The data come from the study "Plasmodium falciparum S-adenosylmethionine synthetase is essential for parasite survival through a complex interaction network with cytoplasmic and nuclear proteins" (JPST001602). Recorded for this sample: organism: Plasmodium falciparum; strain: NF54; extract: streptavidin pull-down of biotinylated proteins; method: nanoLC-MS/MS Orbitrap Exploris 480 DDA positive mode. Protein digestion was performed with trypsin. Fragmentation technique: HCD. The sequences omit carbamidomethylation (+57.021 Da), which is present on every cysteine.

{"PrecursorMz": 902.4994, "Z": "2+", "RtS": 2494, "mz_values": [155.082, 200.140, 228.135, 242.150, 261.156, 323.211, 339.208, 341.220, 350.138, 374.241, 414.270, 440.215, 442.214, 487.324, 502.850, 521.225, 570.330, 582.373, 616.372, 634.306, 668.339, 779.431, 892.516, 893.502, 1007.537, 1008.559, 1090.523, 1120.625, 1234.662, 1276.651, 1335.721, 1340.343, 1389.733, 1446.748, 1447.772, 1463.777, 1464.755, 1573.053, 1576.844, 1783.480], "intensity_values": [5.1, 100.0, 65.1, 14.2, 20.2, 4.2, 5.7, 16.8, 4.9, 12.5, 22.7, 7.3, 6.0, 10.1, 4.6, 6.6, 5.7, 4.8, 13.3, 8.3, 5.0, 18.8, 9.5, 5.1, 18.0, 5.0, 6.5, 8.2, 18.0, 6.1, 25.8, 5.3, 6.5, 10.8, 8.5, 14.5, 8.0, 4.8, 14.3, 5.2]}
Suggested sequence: NILQTNIDIYELINK [99%]
PTMs: none | Chemical formula: C81H134N20O26 | Calculated monoisotopic mass: 1802.9778 Da | Precursor mass error: +3.6 ppm | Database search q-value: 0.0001 | Residues whose order the peaks leave open: N1-I2, N14-K15
Peak annotations: {"a2": 200.140, "b2": 228.135, "int(LQ)": 242.150, "y2": 261.156, "b3-H2O": 323.211, "b3": 341.220, "y3": 374.241, "y4": 487.324, "int(DIYE)": 521.225, "b5": 570.330, "y5": 616.372, "y6": 779.431, "y7": 892.516, "parent-H2O++": 893.502, "y8": 1007.537, "y9": 1120.625, "y10": 1234.662, "y11": 1335.721, "y12-NH3": 1446.748, "y12": 1463.777, "y13": 1576.844}